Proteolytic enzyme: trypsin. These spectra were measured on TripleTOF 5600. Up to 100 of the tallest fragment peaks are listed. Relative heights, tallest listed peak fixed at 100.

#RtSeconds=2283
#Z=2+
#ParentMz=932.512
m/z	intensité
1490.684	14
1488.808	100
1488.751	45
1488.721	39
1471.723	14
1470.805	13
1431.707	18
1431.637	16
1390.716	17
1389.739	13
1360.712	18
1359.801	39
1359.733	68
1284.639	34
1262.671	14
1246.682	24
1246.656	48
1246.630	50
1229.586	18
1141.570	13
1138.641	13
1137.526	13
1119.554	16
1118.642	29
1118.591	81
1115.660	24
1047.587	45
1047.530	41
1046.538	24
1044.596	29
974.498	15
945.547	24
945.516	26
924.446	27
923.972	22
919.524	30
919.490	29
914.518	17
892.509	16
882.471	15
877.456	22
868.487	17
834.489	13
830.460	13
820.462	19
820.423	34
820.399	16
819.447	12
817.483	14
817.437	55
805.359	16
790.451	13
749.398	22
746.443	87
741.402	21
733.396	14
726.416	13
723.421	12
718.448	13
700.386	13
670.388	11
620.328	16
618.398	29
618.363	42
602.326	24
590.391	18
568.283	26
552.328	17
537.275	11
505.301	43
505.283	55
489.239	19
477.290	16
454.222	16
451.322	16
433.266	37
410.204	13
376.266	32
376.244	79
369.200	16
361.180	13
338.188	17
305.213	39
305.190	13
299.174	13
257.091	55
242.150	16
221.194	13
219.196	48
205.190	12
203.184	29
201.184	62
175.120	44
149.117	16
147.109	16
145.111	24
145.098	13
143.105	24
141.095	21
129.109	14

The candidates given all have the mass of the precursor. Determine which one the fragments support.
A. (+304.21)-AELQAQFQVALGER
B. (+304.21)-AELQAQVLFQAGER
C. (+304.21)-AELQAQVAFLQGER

Choose C, (+304.21)-AELQAQVAFLQGER. The b and y ion matches total 12 for A, 14 for B and 17 for C.

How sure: high
Ion assignments: [(175.120, "y1"), (305.213, "cleaved tag"), (361.180, "y3"), (376.244, "b1"), (477.290, "a2"), (489.239, "y4"), (505.301, "b2"), (590.391, "a3"), (602.326, "y5"), (746.443, "b4"), (749.398, "y6"), (817.483, "b5"), (820.423, "y7"), (919.490, "y8"), (945.516, "b6"), (1044.596, "b7"), (1118.591, "y10"), (1246.656, "y11"), (1359.733, "y12"), (1488.808, "y13")]